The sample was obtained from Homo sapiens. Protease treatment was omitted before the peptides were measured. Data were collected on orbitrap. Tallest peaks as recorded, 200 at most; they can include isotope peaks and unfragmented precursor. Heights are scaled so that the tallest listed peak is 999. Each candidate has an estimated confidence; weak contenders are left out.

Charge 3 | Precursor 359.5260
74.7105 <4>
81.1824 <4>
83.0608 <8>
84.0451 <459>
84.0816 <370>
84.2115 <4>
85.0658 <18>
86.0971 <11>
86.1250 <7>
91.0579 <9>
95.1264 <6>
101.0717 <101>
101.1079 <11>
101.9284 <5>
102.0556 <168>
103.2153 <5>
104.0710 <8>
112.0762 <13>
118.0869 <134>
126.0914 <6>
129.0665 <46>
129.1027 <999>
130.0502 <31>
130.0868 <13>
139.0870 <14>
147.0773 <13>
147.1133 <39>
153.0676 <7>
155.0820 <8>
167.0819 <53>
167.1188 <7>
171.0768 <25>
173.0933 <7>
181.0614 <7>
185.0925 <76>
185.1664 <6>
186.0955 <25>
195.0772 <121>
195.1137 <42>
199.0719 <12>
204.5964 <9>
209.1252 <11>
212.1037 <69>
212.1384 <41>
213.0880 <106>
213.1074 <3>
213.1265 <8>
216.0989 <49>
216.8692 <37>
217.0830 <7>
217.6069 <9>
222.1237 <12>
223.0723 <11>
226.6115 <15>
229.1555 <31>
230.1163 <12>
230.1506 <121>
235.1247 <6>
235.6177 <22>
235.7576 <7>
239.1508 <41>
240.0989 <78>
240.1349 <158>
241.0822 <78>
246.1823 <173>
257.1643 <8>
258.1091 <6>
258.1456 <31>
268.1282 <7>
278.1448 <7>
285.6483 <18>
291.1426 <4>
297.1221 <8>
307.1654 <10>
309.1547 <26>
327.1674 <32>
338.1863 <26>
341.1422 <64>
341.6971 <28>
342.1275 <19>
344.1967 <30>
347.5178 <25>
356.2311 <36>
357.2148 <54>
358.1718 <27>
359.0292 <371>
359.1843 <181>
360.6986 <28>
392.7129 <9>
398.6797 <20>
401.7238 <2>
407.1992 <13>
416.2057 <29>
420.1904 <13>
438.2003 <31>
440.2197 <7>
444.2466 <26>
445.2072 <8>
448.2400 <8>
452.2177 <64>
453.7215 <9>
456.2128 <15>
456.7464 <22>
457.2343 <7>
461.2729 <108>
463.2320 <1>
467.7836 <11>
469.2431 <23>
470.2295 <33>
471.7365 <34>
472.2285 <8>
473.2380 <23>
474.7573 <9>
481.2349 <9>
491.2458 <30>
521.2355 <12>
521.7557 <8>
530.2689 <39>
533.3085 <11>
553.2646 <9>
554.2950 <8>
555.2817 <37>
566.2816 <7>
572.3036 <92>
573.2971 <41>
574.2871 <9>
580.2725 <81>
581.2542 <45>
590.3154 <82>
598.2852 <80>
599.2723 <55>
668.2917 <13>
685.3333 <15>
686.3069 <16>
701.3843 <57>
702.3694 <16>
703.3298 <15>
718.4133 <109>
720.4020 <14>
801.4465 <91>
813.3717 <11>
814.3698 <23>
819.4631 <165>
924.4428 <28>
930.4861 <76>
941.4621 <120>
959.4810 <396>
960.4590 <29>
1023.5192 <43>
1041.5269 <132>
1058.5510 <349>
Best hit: QETKESQKV
Certainty: near certain, 99%
PTMs: none
Precursor error: +4.8 ppm
Explained intensity: 44%
Source protein: DNA replication licensing factor MCM3 (MCM3, P25205)
Observed mass: 1075.556 Da
Matched peaks: 84.0451: imm E-H2O, 959.4810: b8, 84.0816: imm K-NH3, 246.1823: y2, 102.0556: imm E, 819.4631: y7, 118.0869: y1, 941.4621: b8-H2O, 718.4133: y6, 461.2729: y4, 101.0717: a1, 572.3036: y5-H2O, 801.4465: y7-H2O, 590.3154: y5, 598.2852: b5-H2O, 240.0989: b2-H2O, 241.0822: b2-NH3, 930.4861: y8-H2O, 341.1422: b3-H2O, 701.3843: y6-NH3, 599.2723: b5-NH3, 357.2148: y3-NH3, 573.2971: y5-NH3, 356.2311: y3-H2O, 471.7365: b8-NH3^2, 470.2295: b4-NH3, 229.1555: y2-NH3, 344.1967: internal SQK, 444.2466: y4-NH3, 469.2431: b4-H2O, 473.2380: internal KESQ, 814.3698: b7-NH3, 235.6177: b4-NH3^2, 342.1275: b3-NH3, 686.3069: b6-NH3, 703.3298: b6, 230.1163: a2, 101.1079: imm K, 813.3717: b7-H2O, 474.7573: y8^2, 235.1247: b4-H2O^2, 258.1091: b2, 401.7238: y7-NH3^2